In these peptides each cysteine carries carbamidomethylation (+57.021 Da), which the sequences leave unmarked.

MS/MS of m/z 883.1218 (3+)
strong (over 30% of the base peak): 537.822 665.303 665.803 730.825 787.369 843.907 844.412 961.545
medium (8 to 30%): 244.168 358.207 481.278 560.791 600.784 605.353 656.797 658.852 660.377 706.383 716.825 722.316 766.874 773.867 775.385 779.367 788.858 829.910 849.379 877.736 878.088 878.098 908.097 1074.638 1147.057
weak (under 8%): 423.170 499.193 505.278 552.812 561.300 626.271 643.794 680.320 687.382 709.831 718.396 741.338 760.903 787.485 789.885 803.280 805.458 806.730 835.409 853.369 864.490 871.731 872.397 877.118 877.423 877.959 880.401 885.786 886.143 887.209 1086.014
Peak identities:
961.55 → y8
787.37 → b14++
844.41 → b15++ M+1
730.83 → b13++
843.91 → b15++
665.80 → b12++ M+1
665.30 → b12++
537.82 → y9++
481.28 → y8++
1074.64 → y9
600.78 → b11++
722.32 → b13-NH3++
244.17 → y2
358.21 → y3
656.80 → b12-NH3++
835.41 → b15-NH3++
505.28 → y4
864.49 → y7
626.27 → b5-H2O
877.12 → precursor-H2O+++
Leading candidate: NTYQHGGISLEEMIIPFLVFNPK [probable]
PTMs: none
Monoisotopic mass: 2646.3516 Da
Precursor error: -3.0 ppm
Explained intensity: 62%
Bonds covered: 9 of 22
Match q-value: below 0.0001
Precursor neutral mass: 2646.344 Da

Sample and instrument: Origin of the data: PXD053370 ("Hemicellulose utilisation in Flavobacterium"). Species sampled: Flavobacterium sp. F52. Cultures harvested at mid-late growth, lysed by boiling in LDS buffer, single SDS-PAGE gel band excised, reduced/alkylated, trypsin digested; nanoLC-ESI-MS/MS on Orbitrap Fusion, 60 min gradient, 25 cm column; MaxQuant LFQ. Sample conditions: material: whole cells; medium: minimal A medium with glucose. Proteins were proteolysed with trypsin. Run on Orbitrap Fusion.